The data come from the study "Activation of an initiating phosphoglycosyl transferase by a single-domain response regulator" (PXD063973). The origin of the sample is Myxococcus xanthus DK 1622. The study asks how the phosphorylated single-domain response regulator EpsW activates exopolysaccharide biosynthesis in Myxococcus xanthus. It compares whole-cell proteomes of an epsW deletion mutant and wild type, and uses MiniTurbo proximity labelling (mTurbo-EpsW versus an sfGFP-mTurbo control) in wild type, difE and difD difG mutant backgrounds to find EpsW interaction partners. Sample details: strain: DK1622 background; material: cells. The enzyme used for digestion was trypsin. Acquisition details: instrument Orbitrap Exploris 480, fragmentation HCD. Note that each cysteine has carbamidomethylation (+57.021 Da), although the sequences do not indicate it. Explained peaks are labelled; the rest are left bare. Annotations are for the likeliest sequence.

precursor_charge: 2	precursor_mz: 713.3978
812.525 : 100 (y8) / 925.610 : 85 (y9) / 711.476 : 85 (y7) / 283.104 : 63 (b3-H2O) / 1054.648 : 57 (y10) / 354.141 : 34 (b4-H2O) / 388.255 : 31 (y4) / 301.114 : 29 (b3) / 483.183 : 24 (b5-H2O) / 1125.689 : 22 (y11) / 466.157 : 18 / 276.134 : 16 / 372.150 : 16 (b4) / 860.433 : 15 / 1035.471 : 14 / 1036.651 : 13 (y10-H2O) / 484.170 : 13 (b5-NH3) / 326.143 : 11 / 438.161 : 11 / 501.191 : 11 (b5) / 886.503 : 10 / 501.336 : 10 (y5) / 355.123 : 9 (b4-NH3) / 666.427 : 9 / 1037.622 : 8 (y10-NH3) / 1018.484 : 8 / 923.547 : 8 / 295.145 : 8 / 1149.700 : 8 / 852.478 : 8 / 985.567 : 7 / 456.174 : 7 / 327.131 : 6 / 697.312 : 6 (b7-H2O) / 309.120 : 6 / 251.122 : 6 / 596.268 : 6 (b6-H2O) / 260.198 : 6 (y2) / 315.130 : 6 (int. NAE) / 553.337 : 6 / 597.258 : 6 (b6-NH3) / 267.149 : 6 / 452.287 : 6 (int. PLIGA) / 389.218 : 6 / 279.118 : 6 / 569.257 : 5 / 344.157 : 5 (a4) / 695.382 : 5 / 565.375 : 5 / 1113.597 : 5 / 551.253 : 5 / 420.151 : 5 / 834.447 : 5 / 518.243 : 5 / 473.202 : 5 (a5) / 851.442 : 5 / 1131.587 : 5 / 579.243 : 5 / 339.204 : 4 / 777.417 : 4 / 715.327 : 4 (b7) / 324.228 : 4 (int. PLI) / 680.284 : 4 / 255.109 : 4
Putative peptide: EGNAEITPLIGALK (99%)
Precursor error: -4.5 ppm | Backbone bonds with an ion: 8 of 13 | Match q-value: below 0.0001 | Protein match: Transglutaminase-like superfamily domain protein (MXAN_5953, Q1CZT3) | Position in protein: 494-507 | Protein's organism: Myxococcus xanthus | Neutral mass: 1424.781 Da | Residues whose order the peaks leave open: E1-N3, P8-L9, G11-A12, L13-K14